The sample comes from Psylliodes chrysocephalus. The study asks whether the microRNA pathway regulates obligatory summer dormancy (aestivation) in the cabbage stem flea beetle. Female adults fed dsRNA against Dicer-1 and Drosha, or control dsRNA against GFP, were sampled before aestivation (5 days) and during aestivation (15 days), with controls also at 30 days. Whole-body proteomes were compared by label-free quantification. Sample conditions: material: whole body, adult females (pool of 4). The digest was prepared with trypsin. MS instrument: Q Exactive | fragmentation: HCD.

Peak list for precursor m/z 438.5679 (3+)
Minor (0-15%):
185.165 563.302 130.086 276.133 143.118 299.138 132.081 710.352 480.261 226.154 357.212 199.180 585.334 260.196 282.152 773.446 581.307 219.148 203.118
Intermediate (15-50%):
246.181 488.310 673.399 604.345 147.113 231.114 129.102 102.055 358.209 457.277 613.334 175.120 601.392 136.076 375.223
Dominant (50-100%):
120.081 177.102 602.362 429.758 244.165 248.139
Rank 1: KFGFTEFVNPK (very high, 99%)
Molecular formula: C64H92N14O16
Calculated mass: 1312.6816 Da
Precursor mass error: +0.2 ppm
Matched intensity: 38%
Protein: S-(hydroxymethyl)glutathione dehydrogenase (PSYICH_LOCUS11903, A0A9P0CZV4)
Organism: Psylliodes chrysocephalus
Neutral mass: 1312.682 Da
Assignments:
102.055,immonium E
120.081,immonium F
129.102,y1-18
130.086,y1-17
147.113,y1
226.154,y2-18
244.165,y2
282.152,b5-18^2
358.209,y3
457.277,y4
480.261,b4
563.302,b5-18
581.307,b5
604.345,y5
710.352,b6